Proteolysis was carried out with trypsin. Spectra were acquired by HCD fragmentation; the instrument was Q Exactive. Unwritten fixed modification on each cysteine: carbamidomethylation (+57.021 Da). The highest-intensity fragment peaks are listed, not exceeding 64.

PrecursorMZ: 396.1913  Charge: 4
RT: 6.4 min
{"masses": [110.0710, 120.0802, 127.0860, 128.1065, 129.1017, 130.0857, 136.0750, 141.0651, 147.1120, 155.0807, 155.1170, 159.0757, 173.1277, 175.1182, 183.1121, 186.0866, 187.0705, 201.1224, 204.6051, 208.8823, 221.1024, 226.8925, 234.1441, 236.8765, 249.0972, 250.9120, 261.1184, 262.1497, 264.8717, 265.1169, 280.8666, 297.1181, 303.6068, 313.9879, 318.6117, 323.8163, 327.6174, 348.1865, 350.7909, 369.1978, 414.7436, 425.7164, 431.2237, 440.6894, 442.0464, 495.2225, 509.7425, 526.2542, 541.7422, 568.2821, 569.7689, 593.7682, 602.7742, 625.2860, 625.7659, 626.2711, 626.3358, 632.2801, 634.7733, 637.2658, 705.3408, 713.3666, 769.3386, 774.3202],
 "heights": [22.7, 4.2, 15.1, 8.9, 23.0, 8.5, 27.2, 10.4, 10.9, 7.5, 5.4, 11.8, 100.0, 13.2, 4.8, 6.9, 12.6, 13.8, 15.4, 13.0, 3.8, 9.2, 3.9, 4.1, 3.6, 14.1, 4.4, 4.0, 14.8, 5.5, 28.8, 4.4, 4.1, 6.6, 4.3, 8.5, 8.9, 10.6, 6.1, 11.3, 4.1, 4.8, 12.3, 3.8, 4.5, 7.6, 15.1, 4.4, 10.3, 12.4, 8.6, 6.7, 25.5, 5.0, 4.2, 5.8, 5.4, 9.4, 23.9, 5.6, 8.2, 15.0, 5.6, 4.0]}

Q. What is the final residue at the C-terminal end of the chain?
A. Lysine, symbol K.

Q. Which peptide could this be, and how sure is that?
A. LSIGEGQQHHM(ox)GGSK (firm)

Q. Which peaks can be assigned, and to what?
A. imm. H = 110.0710; y1-H2O = 129.1017; y1-NH3 = 130.0857; y1 = 147.1120; a2 = 173.1277; b2-H2O = 183.1121; b2 = 201.1224; y2 = 234.1441; y4 = 348.1865; y5-CH4SO = 431.2237; y8-NH3(2+) = 440.6894; y5 = 495.2225; y10-CH4SO(2+) = 509.7425; y10(2+) = 541.7422; y6-CH4SO = 568.2821; y12-CH4SO(2+) = 602.7742; y12-H2O(2+) = 625.7659; y12-H2O(2+) 13C = 626.2711; y6 = 632.2801; y12(2+) = 634.7733; y7-CH4SO = 705.3408; y7 = 769.3386

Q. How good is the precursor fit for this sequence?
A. By calculation the m/z is 396.1914, which means an error of -0.3 ppm.

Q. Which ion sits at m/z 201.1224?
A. At m/z 201.1224 the ion is b2, which denotes the first 2 residues (LS), charge 1+.